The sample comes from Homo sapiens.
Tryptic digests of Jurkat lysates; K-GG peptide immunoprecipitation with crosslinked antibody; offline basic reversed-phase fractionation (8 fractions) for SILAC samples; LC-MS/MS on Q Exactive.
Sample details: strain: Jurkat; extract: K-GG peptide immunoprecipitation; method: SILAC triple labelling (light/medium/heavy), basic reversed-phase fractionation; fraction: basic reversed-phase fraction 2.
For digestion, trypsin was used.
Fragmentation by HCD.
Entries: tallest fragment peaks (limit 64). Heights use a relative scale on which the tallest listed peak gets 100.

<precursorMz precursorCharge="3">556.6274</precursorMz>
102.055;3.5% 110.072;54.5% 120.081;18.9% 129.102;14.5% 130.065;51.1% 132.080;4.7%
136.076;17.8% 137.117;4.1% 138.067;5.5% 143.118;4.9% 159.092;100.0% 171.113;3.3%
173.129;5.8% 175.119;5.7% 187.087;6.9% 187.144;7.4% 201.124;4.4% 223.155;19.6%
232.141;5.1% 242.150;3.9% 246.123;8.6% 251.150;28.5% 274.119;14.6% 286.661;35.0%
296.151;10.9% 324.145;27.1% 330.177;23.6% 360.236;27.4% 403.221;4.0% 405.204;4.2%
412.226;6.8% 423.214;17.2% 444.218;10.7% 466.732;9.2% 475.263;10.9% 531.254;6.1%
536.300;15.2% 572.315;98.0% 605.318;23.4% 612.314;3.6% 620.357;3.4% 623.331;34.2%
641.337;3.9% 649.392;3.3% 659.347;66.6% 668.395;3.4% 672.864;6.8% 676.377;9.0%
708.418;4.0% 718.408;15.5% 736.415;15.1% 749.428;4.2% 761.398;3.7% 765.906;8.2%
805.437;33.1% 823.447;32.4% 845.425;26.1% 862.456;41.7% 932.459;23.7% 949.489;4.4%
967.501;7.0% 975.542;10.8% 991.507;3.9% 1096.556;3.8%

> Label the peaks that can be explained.
360.24 is y3 +GRK; 475.26 is y4 +D; 572.32 is y5 +P; 286.66 is y5++; 659.35 is y6 +S; 330.18 is y6++; 845.43 is y7 +W; 932.46 is y8 +S; 466.73 is y8++; 672.86 is y12++; 765.91 is y13++ +W; 324.15 is b2 +HW; 423.21 is b3 +V; 536.30 is b4 +L; 623.33 is b5 +S; 736.42 is b6 +I; 823.45 is b7 +S; 412.23 is b7++; 1096.56 is b9 +WS; 129.10 is y1-H2O; 641.34 is y6-H2O; 405.20 is b3-H2O; 605.32 is b5-H2O; 718.41 is b6-H2O; 805.44 is b7-H2O; 403.22 is b7-H2O++; 991.51 is b8-H2O; 296.15 is a2; 708.42 is a6; 173.13 is int. LS-CO; 201.12 is int. LS; 246.12 is int. SW-CO; 274.12 is int. SW; 110.07 is imm H; 159.09 is imm W

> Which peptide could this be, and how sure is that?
{"HWVLSISWSPDGRK": 0.99}